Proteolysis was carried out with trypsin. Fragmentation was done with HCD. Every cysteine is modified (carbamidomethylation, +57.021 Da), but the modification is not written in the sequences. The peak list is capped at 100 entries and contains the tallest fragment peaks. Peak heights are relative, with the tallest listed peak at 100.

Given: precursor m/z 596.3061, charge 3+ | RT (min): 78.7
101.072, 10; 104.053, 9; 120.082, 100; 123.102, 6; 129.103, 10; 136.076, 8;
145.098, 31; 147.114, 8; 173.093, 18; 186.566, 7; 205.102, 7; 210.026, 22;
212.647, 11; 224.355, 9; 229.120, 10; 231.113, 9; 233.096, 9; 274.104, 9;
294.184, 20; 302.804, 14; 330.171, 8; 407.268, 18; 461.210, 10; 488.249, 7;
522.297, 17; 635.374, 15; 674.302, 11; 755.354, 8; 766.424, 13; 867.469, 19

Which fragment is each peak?
mz,ion
147.114,y1
294.184,y2
407.268,y3
522.297,y4
635.374,y5
766.424,y6
867.469,y7
173.093,b2
674.302,b7
129.103,y1-18
755.354,b8-18
145.098,a2
205.102,TM-28 internal
229.120,LD internal
233.096,TM internal
274.104,GDT internal
461.210,TMID internal
104.053,M immonium
120.082,F immonium

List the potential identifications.
TAGDTLDVFTMIDIFK (99%)

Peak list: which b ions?
b2 and b7.

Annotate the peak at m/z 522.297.
The peak at m/z 522.297 is y4: the last 4 residues (DIFK), charge 1+.

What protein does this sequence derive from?
Neuronal membrane glycoprotein M6-a (Gpm6a, P35802, Mus musculus), residues 67 to 82; the same sequence is also encoded elsewhere (other genes: 1).